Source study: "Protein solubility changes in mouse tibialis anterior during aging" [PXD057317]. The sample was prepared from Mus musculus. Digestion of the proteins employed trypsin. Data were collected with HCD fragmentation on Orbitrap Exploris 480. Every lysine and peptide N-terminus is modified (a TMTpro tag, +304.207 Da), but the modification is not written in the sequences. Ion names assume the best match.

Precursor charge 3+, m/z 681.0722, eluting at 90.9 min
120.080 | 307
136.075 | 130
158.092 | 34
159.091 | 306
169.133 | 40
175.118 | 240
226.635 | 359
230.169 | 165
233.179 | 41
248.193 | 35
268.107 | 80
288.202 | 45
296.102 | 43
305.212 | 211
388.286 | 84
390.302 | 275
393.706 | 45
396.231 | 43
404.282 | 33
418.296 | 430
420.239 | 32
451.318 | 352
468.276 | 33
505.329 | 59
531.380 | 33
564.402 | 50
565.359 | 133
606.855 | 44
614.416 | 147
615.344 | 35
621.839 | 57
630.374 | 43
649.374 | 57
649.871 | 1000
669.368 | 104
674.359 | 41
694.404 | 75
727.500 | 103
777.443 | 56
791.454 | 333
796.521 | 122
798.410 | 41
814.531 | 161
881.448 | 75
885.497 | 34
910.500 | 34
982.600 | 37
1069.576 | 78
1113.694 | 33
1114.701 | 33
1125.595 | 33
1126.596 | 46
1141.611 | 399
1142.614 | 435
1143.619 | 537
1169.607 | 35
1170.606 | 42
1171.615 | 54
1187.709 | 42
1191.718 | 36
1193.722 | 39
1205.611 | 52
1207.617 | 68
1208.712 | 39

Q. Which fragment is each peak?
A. 451.32 (y1), 565.36 (y2), 694.40 (y3), 791.45 (y4), 396.23 (y4²⁺), 418.30 (b1), 614.42 (b3), 727.50 (b4), 814.53 (b5), 1113.69 (b7), 910.50 (y5-H2O), 796.52 (b5-H2O), 982.60 (b6-H2O), 390.30 (a1), 159.09 (immonium W), 305.21 (cleaved tag), 1114.70 (b7 iso1)

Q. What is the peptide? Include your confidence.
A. LPVLSWIHPENK, probability 99%

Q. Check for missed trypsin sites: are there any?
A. No missed cleavages.

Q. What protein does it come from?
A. Myotubularin (Mtm1, Q9Z2C5), residues 225 to 236 (shared; other genes: 2).